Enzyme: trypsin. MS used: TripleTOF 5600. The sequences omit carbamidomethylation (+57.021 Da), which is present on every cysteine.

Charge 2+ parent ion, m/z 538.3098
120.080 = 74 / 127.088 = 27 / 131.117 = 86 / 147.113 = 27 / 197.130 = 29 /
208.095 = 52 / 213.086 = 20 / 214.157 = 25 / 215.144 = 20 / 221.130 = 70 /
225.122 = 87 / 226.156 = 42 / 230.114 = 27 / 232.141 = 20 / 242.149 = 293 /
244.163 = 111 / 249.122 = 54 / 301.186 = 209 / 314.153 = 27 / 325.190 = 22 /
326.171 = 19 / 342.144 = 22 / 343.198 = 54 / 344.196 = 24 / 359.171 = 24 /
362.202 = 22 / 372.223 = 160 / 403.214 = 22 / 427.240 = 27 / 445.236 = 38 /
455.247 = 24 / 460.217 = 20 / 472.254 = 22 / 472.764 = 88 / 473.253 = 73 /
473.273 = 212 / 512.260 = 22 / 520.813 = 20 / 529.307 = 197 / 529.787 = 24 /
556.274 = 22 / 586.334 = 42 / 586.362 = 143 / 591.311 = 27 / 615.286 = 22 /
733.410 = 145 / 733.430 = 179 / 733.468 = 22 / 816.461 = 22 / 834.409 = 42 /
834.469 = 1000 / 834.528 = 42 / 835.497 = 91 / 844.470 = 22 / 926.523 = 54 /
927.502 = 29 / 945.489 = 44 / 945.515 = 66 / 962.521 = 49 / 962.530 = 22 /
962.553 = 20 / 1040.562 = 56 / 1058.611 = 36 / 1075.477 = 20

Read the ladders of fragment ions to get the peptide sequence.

At charge 2+, a precursor m/z of 538.3098 gives a neutral mass of 1074.605 Da.

y fragments, read from the C-terminus, starting with one water and one proton (19.018):
y1 147.113: +128.095 = K
y2 244.163: +97.050 = P
y3 301.186: +57.023 = G
y4 372.223: +71.037 = A
y5 473.273: +101.050 = T
y6 586.362: +113.089 = L/I
y7 733.430: +147.068 = F
y8 834.469: +101.039 = T
y9 962.530: +128.061 = Q
Taking the last y ion from MH+ leaves 113.08 = L/I

b series, read from the N-terminus, starting from a proton (1.007):
b2 242.149: +241.142 = a gap that may be L/I + Q (this step gives no order)
b3 343.198: +101.049 = T

matched_peptide = LQTFLTAGPK; calculated_mass = 1074.607 Da. Telling L from I takes more than these masses.

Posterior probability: 99%
Annotated peaks:
120.080 F immonium
147.113 y(1)
214.157 a(2)
221.130 internal TF-CO
225.122 b(2)-NH3
226.156 y(2)-H2O
230.114 internal QT
242.149 b(2)
244.163 y(2)
249.122 internal TF
301.186 y(3)
325.190 b(3)-H2O
326.171 b(3)-NH3
343.198 b(3)
372.223 y(4)
472.254 b(4)-H2O
472.764 y(9)-H2O++
473.253 y(9)-NH3++
473.273 y(5)
529.307 parent-H2O++
586.334 b(5)-NH3
586.362 y(6)
733.430 y(7)
816.461 y(8)-H2O
834.469 y(8)
945.515 y(9)-NH3
962.530 y(9)